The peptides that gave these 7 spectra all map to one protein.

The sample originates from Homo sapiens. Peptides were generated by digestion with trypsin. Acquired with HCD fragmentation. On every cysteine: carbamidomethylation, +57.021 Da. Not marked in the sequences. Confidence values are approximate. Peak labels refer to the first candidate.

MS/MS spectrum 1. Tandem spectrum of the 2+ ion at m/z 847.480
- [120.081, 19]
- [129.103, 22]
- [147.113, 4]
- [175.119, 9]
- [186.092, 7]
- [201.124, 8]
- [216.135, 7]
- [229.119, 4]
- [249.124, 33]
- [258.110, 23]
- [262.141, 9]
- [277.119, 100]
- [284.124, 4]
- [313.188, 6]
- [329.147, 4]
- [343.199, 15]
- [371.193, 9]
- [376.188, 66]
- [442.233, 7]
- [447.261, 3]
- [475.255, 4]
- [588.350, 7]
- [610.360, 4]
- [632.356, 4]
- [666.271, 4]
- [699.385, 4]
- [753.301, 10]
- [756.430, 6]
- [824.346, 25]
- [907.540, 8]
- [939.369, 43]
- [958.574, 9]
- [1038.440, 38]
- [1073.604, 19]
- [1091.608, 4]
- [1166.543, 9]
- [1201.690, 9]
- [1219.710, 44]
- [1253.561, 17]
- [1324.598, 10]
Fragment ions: 147.113 = y1; 262.141 = y2; 632.356 = y5; 907.540 = y7; 1219.710 = y10; 610.360 = y10++; 277.119 = b2; 376.188 = b3; 475.255 = b4; 129.103 = y1-H2O; 1201.690 = y10-H2O; 249.124 = a2; 447.261 = a4; 201.124 = int. EV-CO; 216.135 = int. SK; 229.119 = int. EV; 313.188 = int. PSK; 588.350 = int. PSKFK; 120.081 = F immonium
Best match: FEVVPSKFKEKLDK (0.99)

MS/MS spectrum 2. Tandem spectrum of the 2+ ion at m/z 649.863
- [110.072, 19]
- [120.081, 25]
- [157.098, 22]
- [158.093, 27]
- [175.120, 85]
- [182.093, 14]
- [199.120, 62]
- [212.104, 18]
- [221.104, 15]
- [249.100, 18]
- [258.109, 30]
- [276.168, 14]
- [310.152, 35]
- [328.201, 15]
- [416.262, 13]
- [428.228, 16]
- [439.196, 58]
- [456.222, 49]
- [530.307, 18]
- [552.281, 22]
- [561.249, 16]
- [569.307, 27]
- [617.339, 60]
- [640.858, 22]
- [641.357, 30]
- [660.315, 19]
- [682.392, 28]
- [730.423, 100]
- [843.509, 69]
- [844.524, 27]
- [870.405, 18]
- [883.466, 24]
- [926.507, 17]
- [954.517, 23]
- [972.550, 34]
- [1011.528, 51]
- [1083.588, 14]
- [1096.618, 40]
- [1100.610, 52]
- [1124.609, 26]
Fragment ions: 175.120 = y1; 416.262 = y4; 530.307 = y5; 617.339 = y6; 730.423 = y7; 843.509 = y8; 972.550 = y9; 1100.610 = y10; 199.120 = b1; 456.222 = b3; 569.307 = b4; 682.392 = b5; 883.466 = b7; 1011.528 = b9; 1124.609 = b10; 158.093 = y1-NH3; 328.201 = y3-NH3; 1083.588 = y10-NH3; 310.152 = b2-NH3; 439.196 = b3-NH3; 552.281 = b4-NH3; 428.228 = a3; 1096.618 = a10; 640.858 = parent-H2O++; 641.357 = parent-NH3++; 258.109 = int. QE
Best match: [Acetyl]-RQEILSNAGLR (0.99)

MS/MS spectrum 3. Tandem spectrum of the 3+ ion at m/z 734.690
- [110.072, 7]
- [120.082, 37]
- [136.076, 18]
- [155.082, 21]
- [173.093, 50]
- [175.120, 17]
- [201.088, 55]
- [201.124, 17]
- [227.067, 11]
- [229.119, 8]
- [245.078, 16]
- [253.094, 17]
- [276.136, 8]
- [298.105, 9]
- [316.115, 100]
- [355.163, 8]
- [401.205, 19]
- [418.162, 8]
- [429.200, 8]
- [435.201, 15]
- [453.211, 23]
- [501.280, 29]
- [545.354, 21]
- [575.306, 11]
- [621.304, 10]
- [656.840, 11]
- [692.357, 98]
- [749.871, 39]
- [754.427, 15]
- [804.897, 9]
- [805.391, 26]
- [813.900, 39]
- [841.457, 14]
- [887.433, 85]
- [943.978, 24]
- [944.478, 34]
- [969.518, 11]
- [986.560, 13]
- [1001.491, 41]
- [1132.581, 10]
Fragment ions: 175.120 = y1; 545.354 = y4; 575.306 = y9++; 656.840 = y10++; 692.357 = y11++; 749.871 = y12++; 813.900 = y13++; 887.433 = y14++; 943.978 = y15++; 1001.491 = y16++; 201.088 = b2; 316.115 = b3; 429.200 = b4; 754.427 = y6-NH3; 841.457 = y7-NH3; 969.518 = y8-NH3; 1132.581 = y9-NH3; 804.897 = y13-H2O++; 805.391 = y13-NH3++; 298.105 = b3-H2O; 173.093 = a2; 401.205 = a4; 201.124 = int. DL-CO; 227.067 = int. ED-H2O; 229.119 = int. DL; 245.078 = int. ED; 276.136 = int. FQ; 120.082 = F immonium; 136.076 = Y immonium; 944.478 = y15++ isotope
Best match: AEDLFQDAYYQSPETRLR (0.99)

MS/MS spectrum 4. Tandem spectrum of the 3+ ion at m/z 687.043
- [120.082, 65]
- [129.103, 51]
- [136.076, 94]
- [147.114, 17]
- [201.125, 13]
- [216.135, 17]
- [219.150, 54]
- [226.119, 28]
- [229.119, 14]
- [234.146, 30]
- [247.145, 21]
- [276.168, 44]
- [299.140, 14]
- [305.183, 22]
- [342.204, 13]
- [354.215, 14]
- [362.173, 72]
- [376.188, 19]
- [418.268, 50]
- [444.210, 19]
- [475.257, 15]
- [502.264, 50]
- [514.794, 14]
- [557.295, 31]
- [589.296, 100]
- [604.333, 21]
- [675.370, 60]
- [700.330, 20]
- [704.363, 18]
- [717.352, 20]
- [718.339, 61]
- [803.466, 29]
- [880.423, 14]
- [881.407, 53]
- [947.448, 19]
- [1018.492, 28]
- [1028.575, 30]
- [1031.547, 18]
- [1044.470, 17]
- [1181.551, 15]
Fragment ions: 147.114 = y1; 234.146 = y2; 305.183 = y3; 418.268 = y4; 604.333 = y6; 675.370 = y7; 803.466 = y8; 1028.575 = y10; 514.794 = y10++; 247.145 = b2; 362.173 = b3; 475.257 = b4; 1031.547 = b9; 129.103 = y1-H2O; 216.135 = y2-H2O; 201.125 = y4-NH3++; 219.150 = a2; 226.119 = int. PQ; 229.119 = int. DL; 342.204 = int. DLL; 354.215 = int. PQK; 376.188 = int. FDL; 120.082 = F immonium
Best match: VFDLLKDEAPQKAADIASK (0.99)
Probable co-eluting peptide: KAEDLFQDAYYQSPETR (3+), giving 276.168 = y2; 444.210 = b4; 502.264 = y4; 557.295 = b5; 589.296 = y5; 704.363 = b6; 717.352 = y6; 880.423 = y7; 947.448 = b8; 1018.492 = b9; 1181.551 = b10

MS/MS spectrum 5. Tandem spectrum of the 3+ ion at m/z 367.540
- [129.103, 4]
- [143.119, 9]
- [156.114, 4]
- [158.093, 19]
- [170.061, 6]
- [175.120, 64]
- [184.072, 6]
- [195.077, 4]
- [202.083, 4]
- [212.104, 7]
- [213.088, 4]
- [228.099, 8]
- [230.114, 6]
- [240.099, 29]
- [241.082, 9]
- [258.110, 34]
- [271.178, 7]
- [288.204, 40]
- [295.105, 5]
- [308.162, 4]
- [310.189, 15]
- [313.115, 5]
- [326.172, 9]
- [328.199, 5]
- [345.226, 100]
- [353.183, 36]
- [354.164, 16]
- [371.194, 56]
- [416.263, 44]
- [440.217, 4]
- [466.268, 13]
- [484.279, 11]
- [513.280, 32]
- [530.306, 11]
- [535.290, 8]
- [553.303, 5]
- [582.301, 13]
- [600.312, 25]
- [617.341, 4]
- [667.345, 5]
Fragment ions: 175.120 = y1; 288.204 = y2; 345.226 = y3; 416.263 = y4; 530.306 = y5; 617.341 = y6; 258.110 = b2; 371.194 = b3; 484.279 = b4; 158.093 = y1-NH3; 271.178 = y2-NH3; 328.199 = y3-NH3; 513.280 = y5-NH3; 600.312 = y6-NH3; 240.099 = b2-H2O; 241.082 = b2-NH3; 353.183 = b3-H2O; 354.164 = b3-NH3; 466.268 = b4-H2O; 553.303 = b5-H2O; 667.345 = b6-H2O; 230.114 = a2; 184.072 = int. SN-H2O; 202.083 = int. SN
Best match: QEILSNAGLR (0.99)

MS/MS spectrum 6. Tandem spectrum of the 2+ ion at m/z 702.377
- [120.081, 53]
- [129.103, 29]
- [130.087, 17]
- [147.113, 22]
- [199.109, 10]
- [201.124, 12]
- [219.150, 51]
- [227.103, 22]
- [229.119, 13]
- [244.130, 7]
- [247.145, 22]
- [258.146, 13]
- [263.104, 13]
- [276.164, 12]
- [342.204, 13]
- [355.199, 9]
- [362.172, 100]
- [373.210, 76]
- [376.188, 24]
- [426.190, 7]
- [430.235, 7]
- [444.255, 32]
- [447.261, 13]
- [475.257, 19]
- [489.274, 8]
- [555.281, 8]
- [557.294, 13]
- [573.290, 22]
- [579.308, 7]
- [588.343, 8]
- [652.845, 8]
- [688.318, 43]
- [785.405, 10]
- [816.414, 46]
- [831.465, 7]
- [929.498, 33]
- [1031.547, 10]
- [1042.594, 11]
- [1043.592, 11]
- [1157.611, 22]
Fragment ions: 147.113 = y1; 373.210 = y3; 573.290 = y5; 688.318 = y6; 816.414 = y7; 929.498 = y8; 1157.611 = y10; 579.308 = y10++; 652.845 = y11++; 247.145 = b2; 362.172 = b3; 475.257 = b4; 588.343 = b5; 831.465 = b7; 1031.547 = b9; 129.103 = y1-H2O; 130.087 = y1-NH3; 258.146 = y2-H2O; 355.199 = y3-H2O; 555.281 = y5-H2O; 219.150 = a2; 447.261 = a4; 199.109 = int. PQ[Deamidated]-CO; 201.124 = int. DL-CO; 227.103 = int. PQ[Deamidated]; 229.119 = int. DL; 244.130 = int. KD; 263.104 = int. FD; 342.204 = int. DLL; 376.188 = int. FDL; 489.274 = int. FDLL; 120.081 = F immonium
Best match: VFDLLKDEAPQ[Deamidated]K (0.99)

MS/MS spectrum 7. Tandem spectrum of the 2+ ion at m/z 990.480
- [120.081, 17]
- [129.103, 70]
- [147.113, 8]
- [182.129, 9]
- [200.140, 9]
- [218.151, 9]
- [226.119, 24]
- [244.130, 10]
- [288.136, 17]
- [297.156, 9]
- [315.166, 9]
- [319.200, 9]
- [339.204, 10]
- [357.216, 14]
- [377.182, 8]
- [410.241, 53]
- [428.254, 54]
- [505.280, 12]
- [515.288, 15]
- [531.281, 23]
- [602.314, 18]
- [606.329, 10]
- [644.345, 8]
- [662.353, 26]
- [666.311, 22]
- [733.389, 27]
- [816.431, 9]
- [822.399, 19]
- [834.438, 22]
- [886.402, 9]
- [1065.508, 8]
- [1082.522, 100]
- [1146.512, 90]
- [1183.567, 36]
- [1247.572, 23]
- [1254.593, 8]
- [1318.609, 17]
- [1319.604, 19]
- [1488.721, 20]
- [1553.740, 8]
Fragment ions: 147.113 = y1; 218.151 = y2; 319.200 = y3; 666.311 = y6; 886.402 = y8; 1146.512 = y10; 1247.572 = y11; 1318.609 = y12; 357.216 = b3; 428.254 = b4; 515.288 = b5; 662.353 = b6; 733.389 = b7; 834.438 = b8; 129.103 = y1-H2O; 200.140 = y2-H2O; 531.281 = y5-CH4SO; 602.314 = y6-CH4SO; 822.399 = y8-CH4SO; 1082.522 = y10-CH4SO; 1183.567 = y11-CH4SO; 339.204 = b3-H2O; 410.241 = b4-H2O; 644.345 = b6-H2O; 816.431 = b8-H2O; 244.130 = int. DK; 315.166 = int. DKA; 377.182 = int. ASFA; 120.081 = F immonium; 1319.604 = y12 isotope
Best match: LDKASFATPYGYAM[Oxidation]ETAK (0.99)

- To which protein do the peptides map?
  Probable bifunctional dTTP/UTP pyrophosphatase/methyltransferase protein (ASMTL, O95671).

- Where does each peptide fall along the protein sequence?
  RQEILSNAGLR (24-34), QEILSNAGLR (25-34), FEVVPSKFKEKLDK (35-48), LDKASFATPYGYAMETAK (46-63), VFDLLKDEAPQK (309-320), VFDLLKDEAPQKAADIASK (309-327), AEDLFQDAYYQSPETRLR (410-427).

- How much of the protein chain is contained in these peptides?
  The covered part amounts to 77 of 621 residues (12%).